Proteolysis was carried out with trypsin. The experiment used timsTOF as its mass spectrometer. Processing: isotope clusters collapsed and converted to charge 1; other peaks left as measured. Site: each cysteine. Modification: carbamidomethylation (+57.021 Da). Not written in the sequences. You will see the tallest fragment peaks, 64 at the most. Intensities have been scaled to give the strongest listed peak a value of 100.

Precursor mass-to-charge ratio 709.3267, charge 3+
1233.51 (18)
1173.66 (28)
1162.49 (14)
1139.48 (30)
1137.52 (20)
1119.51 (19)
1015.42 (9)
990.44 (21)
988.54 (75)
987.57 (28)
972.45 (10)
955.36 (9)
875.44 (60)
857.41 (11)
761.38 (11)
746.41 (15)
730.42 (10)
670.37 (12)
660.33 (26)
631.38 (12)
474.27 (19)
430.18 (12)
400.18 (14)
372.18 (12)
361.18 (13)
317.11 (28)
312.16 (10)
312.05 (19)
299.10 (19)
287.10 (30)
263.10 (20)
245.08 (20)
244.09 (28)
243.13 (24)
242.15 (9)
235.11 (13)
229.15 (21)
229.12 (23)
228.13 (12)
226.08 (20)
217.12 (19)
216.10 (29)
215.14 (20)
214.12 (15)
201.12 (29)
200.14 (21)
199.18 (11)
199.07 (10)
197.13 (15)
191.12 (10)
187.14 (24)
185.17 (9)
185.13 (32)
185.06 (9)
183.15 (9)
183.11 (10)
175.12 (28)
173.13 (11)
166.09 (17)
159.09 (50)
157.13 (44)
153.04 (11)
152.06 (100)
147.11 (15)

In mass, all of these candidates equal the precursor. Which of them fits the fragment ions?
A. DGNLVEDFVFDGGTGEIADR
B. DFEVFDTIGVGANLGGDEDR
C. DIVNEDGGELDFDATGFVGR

Candidate A: DGNLVEDFVFDGGTGEIADR. The b and y ions that match come to 10 for A, 2 for B and 2 for C.

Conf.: near certain
Peak labels:
  175.12 y1
  216.10 internal-GGT
  287.10 b3
  361.18 y3
  372.18 y7-H2O++
  400.18 b4
  474.27 y4
  660.33 y6
  761.38 y7
  857.41 y9-H2O
  875.44 y9
  972.45 b9-NH3
  990.44 y10
  1119.51 b10-NH3
  1137.52 y11